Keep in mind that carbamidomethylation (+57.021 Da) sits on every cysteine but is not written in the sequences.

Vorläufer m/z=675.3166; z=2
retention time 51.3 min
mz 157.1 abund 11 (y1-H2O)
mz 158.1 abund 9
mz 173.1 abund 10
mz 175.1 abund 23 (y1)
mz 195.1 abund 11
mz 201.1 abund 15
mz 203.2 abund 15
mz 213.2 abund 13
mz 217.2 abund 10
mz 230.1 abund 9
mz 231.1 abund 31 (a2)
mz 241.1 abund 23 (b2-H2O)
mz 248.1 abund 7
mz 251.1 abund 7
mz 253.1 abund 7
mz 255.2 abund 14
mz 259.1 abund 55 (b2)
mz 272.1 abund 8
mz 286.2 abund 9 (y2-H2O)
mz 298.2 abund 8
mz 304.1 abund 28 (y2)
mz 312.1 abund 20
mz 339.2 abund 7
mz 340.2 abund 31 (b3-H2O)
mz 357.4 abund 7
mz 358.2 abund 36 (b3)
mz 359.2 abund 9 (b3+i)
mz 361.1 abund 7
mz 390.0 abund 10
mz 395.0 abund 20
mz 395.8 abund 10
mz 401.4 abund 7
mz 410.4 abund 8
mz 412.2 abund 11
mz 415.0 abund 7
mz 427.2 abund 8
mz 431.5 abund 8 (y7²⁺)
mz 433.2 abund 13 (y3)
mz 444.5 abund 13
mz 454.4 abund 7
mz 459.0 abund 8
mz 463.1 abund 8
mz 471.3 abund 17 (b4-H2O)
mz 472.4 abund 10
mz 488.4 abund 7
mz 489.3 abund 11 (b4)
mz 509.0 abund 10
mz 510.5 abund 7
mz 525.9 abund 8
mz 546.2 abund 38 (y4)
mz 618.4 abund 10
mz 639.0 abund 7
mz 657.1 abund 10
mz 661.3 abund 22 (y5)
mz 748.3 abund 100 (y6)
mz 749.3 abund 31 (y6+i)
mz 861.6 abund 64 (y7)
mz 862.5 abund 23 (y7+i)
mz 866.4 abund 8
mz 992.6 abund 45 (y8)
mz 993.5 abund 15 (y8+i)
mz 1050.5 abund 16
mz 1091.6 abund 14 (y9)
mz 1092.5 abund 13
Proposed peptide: Q[Deamidated]EVMISDLEER
Certainty: secure, 99%
Also possible: n/a
PTMs: deamidation on Q1
Molecular formula: C55H92N14O23S
Precursor mass error: +0.4 ppm
Backbone bonds with an ion: 9 of 10
Measured neutral mass: 1348.619 Da

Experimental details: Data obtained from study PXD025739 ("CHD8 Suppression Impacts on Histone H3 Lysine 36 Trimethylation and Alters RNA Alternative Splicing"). Organism(s): Homo sapiens. Sample conditions: strain: iPSC-derived neural progenitor line GM8330-8; material: nuclear fraction; treatment: CHD8 immunoprecipitation (antibody NB100-60418, C-terminal); extract: co-immunoprecipitate, in-gel trypsin digest. Digest: trypsin. Measured on Orbitrap Fusion (HCD). Expect fragment mass errors of up to 0.5 m/z.